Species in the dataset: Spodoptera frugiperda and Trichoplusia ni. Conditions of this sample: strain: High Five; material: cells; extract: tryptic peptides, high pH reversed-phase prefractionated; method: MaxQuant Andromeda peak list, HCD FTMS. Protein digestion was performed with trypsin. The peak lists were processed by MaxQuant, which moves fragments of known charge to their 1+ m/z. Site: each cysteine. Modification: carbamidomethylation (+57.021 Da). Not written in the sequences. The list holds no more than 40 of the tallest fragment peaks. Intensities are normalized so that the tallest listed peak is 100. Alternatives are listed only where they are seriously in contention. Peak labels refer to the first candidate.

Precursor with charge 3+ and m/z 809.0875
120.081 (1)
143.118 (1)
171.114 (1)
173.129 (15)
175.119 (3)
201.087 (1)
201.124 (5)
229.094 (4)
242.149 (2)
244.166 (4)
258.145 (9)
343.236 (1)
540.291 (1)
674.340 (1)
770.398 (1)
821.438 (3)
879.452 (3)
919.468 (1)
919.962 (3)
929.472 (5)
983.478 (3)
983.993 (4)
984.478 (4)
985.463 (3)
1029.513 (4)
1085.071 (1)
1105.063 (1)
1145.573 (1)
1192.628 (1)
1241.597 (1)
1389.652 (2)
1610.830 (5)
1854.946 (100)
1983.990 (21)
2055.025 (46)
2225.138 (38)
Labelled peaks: [(175.119, "y1 +R"), (770.398, "y14++"), (1610.830, "y15 +A"), (879.452, "y16++ +F"), (1854.946, "y17 +P"), (1983.990, "y18 +E"), (2055.025, "y19 +A"), (2225.138, "y21 +GL"), (201.124, "b2 +SI"), (258.145, "b3 +G"), (540.291, "y4-NH3"), (919.468, "y17-NH3++"), (983.993, "y18-NH3++"), (983.478, "b10-NH3"), (173.129, "a2"), (143.118, "internal-IG-CO"), (171.114, "internal-IG"), (201.087, "internal-AE"), (242.149, "internal-GLA"), (120.081, "imm F"), (984.478, "b10-NH3 13C")]
Possible peptides: {"SIGLAEPFANSEVSGQPLAPERR": 0.90}
Modified residues: none
Formula: C105H169N31O35
Calculated monoisotopic mass: 2424.2397 Da
Precursor error: +0.4 ppm
Share of listed intensity explained: 88%
Backbone bonds with an ion: 9 of 22
Organism: Trichoplusia ni
Observed mass: 2424.241 Da